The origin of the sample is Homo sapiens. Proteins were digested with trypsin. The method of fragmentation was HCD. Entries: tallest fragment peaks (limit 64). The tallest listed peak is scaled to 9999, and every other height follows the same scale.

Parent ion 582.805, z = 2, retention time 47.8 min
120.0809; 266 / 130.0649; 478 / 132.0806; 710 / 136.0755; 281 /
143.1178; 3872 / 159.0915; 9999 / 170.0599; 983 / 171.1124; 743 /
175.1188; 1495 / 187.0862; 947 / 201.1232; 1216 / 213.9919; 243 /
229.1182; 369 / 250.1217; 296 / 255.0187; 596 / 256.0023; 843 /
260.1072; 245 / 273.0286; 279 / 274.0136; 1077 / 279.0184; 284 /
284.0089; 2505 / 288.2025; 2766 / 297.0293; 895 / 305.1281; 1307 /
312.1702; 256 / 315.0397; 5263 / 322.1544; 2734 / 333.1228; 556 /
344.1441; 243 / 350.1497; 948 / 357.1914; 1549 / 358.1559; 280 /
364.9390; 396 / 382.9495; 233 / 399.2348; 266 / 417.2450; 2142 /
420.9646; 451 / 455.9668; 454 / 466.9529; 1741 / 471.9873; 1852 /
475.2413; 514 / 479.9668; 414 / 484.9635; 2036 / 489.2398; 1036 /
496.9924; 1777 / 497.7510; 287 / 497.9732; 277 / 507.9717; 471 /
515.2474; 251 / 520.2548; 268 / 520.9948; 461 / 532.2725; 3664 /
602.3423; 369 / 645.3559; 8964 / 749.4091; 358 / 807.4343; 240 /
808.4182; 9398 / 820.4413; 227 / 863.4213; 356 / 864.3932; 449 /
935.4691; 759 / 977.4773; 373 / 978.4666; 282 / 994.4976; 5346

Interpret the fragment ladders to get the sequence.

The precursor has m/z 582.805 and charge 2+, which gives a neutral mass of 1163.595 Da.

y series | from C-terminus | start H2O + H+ (19.018):
y1 175.1188: +156.1010 = R
y2 288.2025: +113.0837 = L/I
y3 417.2450: +129.0425 = a gap consistent with E
y4 532.2725: +115.0275 = D
y5 645.3559: +113.0834 = L/I
y6 808.4182: +163.0623 = Y
y7 994.4976: +186.0794 = W
The last y ion falls 170.11 short of MH+, which corresponds to perhaps A + V, or G + L/I (order unknown)

b series read N-terminus first; origin at a proton (1.007):
b2 171.1124: +170.1051 = perhaps A + V, or G + L/I (order unknown)
b3 357.1914: +186.0790 = W
b4 520.2548: +163.0634 = Y

Sequence with mass gaps: [170.1051]WYLD[129.0425]LR. L is written for L/I.

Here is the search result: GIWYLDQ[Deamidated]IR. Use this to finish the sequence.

The gap of 170.1051 is GI, calculated 170.106.
The gap of 129.0425 is Q[Deamidated], calculated 129.043.
The peptide's calculated mass is 1163.598 Da.

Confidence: 99%
Peak identities:
159.09 immonium W
808.42 y(6)
645.36 y(5)
994.50 y(7)
143.12 a(2)
532.27 y(4)
288.20 y(2)
322.15 internal-WY-28
417.25 y(3)
357.19 b(3)
175.12 y(1)
201.12 internal-LD-28
489.24 y(7)-17^2
350.15 internal-WY
171.11 b(2)
977.48 y(7)-17
229.12 internal-LD
497.75 y(7)^2
136.08 immonium Y
520.25 b(4)
399.23 y(3)-18
515.25 y(4)-17